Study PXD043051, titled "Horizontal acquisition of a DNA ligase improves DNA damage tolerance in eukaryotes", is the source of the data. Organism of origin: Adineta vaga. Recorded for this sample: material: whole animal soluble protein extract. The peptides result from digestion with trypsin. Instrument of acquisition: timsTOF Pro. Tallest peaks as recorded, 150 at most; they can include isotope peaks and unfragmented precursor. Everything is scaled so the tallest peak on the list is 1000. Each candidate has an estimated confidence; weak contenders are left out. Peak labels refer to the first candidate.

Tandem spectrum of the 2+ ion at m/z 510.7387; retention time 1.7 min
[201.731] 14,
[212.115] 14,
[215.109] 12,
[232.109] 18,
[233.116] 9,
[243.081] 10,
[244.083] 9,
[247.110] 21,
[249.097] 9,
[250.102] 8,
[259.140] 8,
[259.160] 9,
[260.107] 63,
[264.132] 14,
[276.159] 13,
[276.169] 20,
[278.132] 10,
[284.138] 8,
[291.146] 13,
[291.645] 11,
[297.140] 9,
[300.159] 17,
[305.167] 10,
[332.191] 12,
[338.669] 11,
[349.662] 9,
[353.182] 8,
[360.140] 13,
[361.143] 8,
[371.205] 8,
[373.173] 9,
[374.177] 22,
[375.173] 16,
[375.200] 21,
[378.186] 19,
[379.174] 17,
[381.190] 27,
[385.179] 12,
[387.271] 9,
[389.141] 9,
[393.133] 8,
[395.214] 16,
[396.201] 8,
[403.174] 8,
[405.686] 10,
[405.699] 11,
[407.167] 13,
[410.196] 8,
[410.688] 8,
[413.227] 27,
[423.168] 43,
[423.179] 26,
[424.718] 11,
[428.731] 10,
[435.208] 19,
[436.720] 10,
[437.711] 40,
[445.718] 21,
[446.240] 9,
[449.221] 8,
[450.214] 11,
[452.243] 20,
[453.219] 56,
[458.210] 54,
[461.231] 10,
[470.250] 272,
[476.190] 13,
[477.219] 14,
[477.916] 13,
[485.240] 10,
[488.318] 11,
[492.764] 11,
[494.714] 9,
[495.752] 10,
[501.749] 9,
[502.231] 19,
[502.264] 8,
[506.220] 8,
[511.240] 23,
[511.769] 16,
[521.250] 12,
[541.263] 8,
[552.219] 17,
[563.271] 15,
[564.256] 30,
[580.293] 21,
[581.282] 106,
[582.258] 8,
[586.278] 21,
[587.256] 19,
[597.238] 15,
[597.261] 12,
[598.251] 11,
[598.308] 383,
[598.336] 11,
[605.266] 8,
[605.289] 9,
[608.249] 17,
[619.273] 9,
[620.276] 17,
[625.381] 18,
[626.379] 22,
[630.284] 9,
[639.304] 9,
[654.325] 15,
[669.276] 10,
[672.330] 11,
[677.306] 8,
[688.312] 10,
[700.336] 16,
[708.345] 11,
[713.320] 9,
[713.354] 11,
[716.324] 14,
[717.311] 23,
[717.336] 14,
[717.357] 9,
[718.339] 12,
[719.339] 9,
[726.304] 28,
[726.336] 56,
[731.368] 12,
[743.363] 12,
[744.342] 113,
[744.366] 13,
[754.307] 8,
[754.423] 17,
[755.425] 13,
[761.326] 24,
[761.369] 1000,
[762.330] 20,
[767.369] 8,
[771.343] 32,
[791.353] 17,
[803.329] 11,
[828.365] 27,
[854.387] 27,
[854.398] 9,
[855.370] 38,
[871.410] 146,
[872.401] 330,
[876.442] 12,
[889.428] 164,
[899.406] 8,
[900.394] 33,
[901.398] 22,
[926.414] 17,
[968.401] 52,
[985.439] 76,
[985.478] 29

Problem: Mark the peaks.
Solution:
276.169: y2
413.227: y3
470.250: y4
598.308: y5
761.369: y6
381.190: y6^2+
889.428: y7
260.107: b2
423.168: b3
608.249: b5
259.140: y2-NH3
395.214: y3-H2O
396.201: y3-NH3
452.243: y4-H2O
453.219: y4-NH3
580.293: y5-H2O
581.282: y5-NH3
291.146: y5-NH3^2+
743.363: y6-H2O
744.342: y6-NH3
871.410: y7-H2O
872.401: y7-NH3
243.081: b2-NH3
232.109: a2
502.231: prec-NH3^2+

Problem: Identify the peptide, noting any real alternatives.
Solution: MQYQGHTR
P(correct): 99%

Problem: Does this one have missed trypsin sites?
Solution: There are none.

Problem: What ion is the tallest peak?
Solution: m/z 761.369: y6, the last 6 residues (YQGHTR), charge 1+.